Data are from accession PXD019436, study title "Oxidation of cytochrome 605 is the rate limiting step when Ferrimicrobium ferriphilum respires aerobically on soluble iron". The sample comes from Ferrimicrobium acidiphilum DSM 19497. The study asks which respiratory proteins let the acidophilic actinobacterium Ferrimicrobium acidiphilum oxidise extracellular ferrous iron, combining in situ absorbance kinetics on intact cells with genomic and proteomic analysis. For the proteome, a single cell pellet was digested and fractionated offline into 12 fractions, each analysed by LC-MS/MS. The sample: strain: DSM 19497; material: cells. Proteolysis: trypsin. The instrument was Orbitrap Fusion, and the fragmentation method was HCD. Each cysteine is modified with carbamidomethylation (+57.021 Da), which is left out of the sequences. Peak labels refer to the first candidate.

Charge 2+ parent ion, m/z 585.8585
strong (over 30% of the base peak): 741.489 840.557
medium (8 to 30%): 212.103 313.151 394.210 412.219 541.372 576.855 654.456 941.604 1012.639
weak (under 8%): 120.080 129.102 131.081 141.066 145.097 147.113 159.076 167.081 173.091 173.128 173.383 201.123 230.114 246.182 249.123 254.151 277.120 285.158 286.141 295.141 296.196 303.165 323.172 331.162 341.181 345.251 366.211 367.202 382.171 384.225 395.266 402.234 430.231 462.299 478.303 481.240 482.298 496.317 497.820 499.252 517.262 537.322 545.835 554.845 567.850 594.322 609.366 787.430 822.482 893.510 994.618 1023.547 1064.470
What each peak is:
ion	m/z
y1 +K	147.113
y2 +V	246.182
y3 +V	345.251
y5 +PV	541.372
y6 +L	654.456
y7 +S	741.489
y8 +V	840.557
y9 +T	941.604
y10 +A	1012.639
b2 +GT	159.076
b3 +A	230.114
b4 +T	331.162
b5 +V	430.231
b6 +S	517.262
y1-H2O	129.102
y9-H2O++	462.299
y10-H2O++	497.820
b2-H2O	141.066
b3-H2O	212.103
b4-H2O	313.151
b5-H2O	412.219
b6-H2O	499.252
a2	131.081
a4	303.165
a5	402.234
precursor-H2O++	576.855
internal TA-CO	145.097
internal TA	173.091
internal TV-CO	173.128
internal TV	201.123
internal PVV	296.196
internal PVVV	395.266
Possible peptides:
- GTATVSLPVVVK, 0.99
Mods: none | Monoisotopic mass: 1169.7020 Da | Intensity explained: 80% | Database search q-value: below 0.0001 | From protein: Uncharacterized protein (FEAC_18150, A0A0D8FT46) | Protein's organism: Ferrimicrobium acidiphilum